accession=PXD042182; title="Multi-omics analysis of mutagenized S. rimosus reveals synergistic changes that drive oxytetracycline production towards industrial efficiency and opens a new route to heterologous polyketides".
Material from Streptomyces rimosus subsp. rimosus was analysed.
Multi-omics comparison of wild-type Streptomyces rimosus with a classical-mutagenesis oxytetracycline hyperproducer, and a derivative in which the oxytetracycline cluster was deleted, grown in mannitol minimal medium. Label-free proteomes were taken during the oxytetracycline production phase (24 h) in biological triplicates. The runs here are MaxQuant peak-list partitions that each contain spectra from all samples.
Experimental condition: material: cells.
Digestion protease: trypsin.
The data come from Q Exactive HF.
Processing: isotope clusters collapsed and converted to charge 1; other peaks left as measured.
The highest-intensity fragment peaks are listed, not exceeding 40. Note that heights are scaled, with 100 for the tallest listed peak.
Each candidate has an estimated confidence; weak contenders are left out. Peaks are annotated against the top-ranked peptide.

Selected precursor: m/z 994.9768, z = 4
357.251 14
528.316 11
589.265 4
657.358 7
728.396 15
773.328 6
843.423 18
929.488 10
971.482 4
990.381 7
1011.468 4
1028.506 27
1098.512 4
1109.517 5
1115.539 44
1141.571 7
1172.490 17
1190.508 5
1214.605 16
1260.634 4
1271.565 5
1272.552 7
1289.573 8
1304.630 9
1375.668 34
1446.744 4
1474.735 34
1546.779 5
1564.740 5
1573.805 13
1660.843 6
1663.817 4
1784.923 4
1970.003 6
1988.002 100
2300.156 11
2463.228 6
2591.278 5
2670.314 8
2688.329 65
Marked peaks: 357.251 -> y3 | 528.316 -> y5 | 589.265 -> int(PGAYAE) | 657.358 -> y6 | 728.396 -> y7 | 773.328 -> b7 | 843.423 -> y8 | 971.482 -> y9 | 990.381 -> b9 | 1011.468 -> y10-NH3 | 1028.506 -> y10 | 1098.512 -> y11-NH3 | 1115.539 -> y11 | 1141.571 -> y22-H2O^2+ | 1172.490 -> b11-H2O | 1190.508 -> b11 | 1214.605 -> y12 | 1271.565 -> b12-H2O | 1272.552 -> b12-NH3 | 1289.573 -> b12 | 2300.156 -> y22 | 2463.228 -> y23 | 2591.278 -> y25 | 2670.314 -> y26-H2O | 2688.329 -> y26
Possible peptides: {"VLDDSNEGC(cam)LSVPGAYAELARPDYAVVSGQDAEGNPIK": "probable"}
Modified residues: carbamidomethylation on C9 | Molecular formula: C170H266N46O62S | Theoretical neutral mass: 3975.8796 Da | Share of listed intensity explained: 57% | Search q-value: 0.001 | Source protein: Peptide deformylase (def1, A0ABY3YYM1) | Location: 124-161 | Species: Streptomyces rimosus | Measured neutral mass: 3975.878 Da